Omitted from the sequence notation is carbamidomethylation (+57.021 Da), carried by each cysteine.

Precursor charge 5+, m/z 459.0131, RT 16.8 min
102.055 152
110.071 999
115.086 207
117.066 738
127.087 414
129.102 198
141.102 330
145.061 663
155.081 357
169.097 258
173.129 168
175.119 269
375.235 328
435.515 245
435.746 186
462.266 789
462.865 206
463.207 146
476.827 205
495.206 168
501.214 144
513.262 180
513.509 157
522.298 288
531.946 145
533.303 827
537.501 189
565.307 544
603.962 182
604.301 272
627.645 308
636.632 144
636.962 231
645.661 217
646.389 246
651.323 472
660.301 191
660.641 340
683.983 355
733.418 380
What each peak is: 175.119 [y1], 375.235 [y3], 462.266 [y4], 533.303 [y5], 646.389 [y6], 733.418 [y7], 435.746 [y8²⁺], 636.632 [y16³⁺], 660.301 [y17³⁺], 683.983 [y18³⁺], 145.061 [b2], 117.066 [a2], 127.087 [internal GP-CO], 141.102 [internal PA-CO], 155.081 [internal GP], 169.097 [internal PA], 102.055 [Imm-E], 110.071 [Imm-H], 636.962 [y16³⁺ M+1], 660.641 [y17³⁺ M+1]
Proposed sequence: SGPAAS(+79.97)EHSHRSHHSLASSLR (possible, 45%) / SGPAASEHS(+79.97)HRSHHSLASSLR (unlikely, 30%) / SGPAASEHSHRS(+79.97)HHSLASSLR (unlikely, 20%)
Protein match: Segment polarity protein dishevelled homolog DVL-3 (DVL3, Q92997); Species: Homo sapiens; Neutral mass: 2290.029 Da

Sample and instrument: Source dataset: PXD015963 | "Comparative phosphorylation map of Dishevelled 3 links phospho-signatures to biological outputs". This sample is of Homo sapiens origin. Sample details: strain: HEK293T; material: cells, anti-FLAG immunoprecipitate (DVL3 gel band); genotype: FLAG-DVL3 overexpression; treatment: PLK1 co-expression; extract: TiO2 phosphopeptide enrichment. Digested with trypsin. Precursors were fragmented using HCD; instrument: LTQ Orbitrap Elite.